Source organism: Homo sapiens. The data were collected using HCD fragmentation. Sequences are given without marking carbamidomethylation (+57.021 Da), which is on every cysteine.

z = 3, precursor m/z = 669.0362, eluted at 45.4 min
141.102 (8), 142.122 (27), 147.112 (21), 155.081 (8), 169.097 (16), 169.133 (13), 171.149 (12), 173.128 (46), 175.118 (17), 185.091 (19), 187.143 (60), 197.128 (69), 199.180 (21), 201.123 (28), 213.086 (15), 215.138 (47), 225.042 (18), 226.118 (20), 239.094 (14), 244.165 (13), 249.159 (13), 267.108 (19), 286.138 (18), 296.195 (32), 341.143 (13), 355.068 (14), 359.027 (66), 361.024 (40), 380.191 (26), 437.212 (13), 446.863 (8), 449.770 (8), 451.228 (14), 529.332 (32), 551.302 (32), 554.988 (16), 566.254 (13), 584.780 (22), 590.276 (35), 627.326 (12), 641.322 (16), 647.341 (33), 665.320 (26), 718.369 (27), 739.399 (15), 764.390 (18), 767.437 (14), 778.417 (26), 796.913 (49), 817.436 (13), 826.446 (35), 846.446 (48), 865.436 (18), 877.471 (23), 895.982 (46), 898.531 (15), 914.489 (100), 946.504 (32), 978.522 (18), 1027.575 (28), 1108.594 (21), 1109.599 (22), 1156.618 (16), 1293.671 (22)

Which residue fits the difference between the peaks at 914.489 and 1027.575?
The spacing comes out at 113.086. That corresponds to leucine or isoleucine (L/I), residue mass 113.084.

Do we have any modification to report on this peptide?
The answer is no.

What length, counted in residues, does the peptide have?
19 residues long.

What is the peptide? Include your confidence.
ITVVDALHEIPVKKGEGAE (99%)

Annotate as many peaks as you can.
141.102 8 n/a
142.122 27 n/a
147.112 21 n/a
155.081 8 n/a
169.097 16 n/a
169.133 13 n/a
171.149 12 n/a
173.128 46 int. TV-CO
175.118 17 n/a
185.091 19 n/a
187.143 60 a2+
197.128 69 b2-H2O+
199.180 21 n/a
201.123 28 int. TV
213.086 15 n/a
215.138 47 b2+
225.042 18 n/a
226.118 20 n/a
239.094 14 n/a
244.165 13 n/a
249.159 13 n/a
267.108 19 int. HE
286.138 18 int. VDA
296.195 32 b3-H2O+
341.143 13 n/a
355.068 14 n/a
359.027 66 n/a
361.024 40 n/a
380.191 26 int. LHE
437.212 13 int. DALH
446.863 8 n/a
449.770 8 n/a
451.228 14 int. ALHE
529.332 32 n/a
551.302 32 n/a
554.988 16 n/a
566.254 13 n/a
584.780 22 n/a
590.276 35 y6+
627.326 12 n/a
641.322 16 n/a
647.341 33 y12++
665.320 26 n/a
718.369 27 y7+
739.399 15 y14++
764.390 18 n/a
767.437 14 n/a
778.417 26 n/a
796.913 49 y15++
817.436 13 y8+
826.446 35 n/a
846.446 48 y16++
865.436 18 n/a
877.471 23 n/a
895.982 46 y17++
898.531 15 n/a
914.489 100 y9+
946.504 32 y18++
978.522 18 b9+
1027.575 28 y10+
1108.594 21 n/a
1109.599 22 n/a
1156.618 16 y11+
1293.671 22 y12+

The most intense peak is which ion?
The m/z 914.489 peak is y9+, meaning the last 9 residues (PVKKGEGAE), charge 1+.

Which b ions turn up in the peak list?
b2 and b9.

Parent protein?
Insulin-like growth factor-binding protein 7 (IGFBP7, Q16270), residues 263 to 281.